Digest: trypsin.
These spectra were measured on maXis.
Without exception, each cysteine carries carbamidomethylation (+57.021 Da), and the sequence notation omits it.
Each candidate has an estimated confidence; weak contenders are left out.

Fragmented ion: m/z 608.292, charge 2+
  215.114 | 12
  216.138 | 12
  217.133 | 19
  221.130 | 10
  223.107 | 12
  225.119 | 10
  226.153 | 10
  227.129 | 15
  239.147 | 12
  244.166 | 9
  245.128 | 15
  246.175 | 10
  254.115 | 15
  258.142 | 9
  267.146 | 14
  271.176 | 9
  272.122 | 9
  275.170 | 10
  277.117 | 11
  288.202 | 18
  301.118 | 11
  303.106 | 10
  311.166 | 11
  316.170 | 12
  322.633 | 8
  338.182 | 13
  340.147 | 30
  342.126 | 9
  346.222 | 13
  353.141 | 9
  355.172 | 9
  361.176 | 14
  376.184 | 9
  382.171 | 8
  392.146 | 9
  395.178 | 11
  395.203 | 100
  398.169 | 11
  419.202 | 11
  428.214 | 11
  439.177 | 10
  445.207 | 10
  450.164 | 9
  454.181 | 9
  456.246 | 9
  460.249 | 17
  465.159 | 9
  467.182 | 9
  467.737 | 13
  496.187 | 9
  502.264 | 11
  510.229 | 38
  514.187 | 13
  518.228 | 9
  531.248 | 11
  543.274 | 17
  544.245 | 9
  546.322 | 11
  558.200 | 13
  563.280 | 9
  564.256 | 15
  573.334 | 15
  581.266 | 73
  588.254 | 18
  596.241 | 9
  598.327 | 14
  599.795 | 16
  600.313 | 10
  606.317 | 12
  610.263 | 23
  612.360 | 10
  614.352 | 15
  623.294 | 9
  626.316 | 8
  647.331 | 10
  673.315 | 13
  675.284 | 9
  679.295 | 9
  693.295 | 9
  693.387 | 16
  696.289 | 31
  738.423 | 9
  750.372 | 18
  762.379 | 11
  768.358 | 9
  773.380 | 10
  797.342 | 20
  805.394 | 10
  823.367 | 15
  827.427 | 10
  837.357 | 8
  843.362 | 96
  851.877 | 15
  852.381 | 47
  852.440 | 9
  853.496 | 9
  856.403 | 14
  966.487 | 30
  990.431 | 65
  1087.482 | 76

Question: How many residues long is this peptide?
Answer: 10 amino acid residues.

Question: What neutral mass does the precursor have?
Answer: The calculation (m/z − 1.00728) × 2 returns 1214.569 Da.

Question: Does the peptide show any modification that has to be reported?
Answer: No modifications to list.

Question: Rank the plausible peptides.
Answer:
  KPFFDADYGR | 0.99

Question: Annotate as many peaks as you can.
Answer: y3 395.20 | y7 843.36 | y9 1087.48 | y5 581.27 | y8 990.43 | y4 510.23 | y6 696.29 | y2-NH3 215.11 | b2 226.15 | internal DADY 465.16 | y9 2+ 544.25

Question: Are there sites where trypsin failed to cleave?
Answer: Zero missed sites.